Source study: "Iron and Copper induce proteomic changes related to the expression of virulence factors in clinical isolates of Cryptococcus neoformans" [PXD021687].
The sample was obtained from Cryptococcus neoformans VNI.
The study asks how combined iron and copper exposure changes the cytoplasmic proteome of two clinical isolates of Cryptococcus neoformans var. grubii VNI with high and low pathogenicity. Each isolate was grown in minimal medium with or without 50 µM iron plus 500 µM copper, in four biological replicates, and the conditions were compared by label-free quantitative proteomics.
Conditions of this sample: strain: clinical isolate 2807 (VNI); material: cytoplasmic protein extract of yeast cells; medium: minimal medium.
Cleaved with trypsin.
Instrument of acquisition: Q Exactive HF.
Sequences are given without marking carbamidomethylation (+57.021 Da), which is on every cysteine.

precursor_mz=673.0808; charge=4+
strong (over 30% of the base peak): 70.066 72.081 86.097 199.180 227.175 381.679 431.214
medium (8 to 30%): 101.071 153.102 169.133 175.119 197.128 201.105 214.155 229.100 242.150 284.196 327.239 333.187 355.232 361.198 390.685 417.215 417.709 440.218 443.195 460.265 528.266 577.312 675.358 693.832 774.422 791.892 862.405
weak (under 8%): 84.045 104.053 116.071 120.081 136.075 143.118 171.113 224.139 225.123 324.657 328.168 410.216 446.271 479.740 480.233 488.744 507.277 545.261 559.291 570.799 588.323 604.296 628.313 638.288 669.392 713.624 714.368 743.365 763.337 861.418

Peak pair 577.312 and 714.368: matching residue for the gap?
The peaks are 137.056 apart, matching histidine (H) with residue mass 137.059.

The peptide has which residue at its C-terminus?
Residue: arginine (R).

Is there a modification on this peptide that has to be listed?
Modifications to report: none.

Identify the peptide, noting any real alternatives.
QLAESHNVPMPVMDVAQQHMLSAR
Certainty: 99%

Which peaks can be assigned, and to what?
P immonium = 70.066; L/I immonium = 86.097; b7-H2O 2+ = 381.679; b8-H2O 2+ = 431.214; V immonium = 72.081; a2 = 214.155; int VP = 197.128; int PM = 229.100; int VP-CO = 169.133; y14 2+ = 791.892; int PM-CO = 201.105; y1 = 175.119; b2 = 242.150; y14 3+ = 528.266; y12 2+ = 693.832; y3 = 333.187; b8 2+ = 440.218; a1 = 101.071; b7 2+ = 390.685; int PVMD = 443.195; b8-NH3 = 862.405; y5 = 577.312; y4 = 446.271; b9-NH3 2+ = 480.233; y11 2+ = 628.313; y6 = 714.368; y10 2+ = 570.799; y13 2+ = 743.365; y16 3+ = 604.296; E-H2O immonium = 84.045; b9 2+ = 488.744; b8-H2O = 861.418; M immonium = 104.053; b2-NH3 = 225.123; int VA = 171.113; b2-H2O = 224.139; b7-NH3 = 763.337; b10-H2O 2+ = 545.261; int VPM = 328.168; b9-H2O 2+ = 479.740; int VA-CO = 143.118; b6-H2O 2+ = 324.657
Likely interfering peptide: LLGASQVSQVWR [z=2] - b2 = 227.175; b3 = 284.196; b4 = 355.232; y2 = 361.198; y3 = 460.265; y4 = 588.323; b7 = 669.392; y5 = 675.358; y6 = 774.422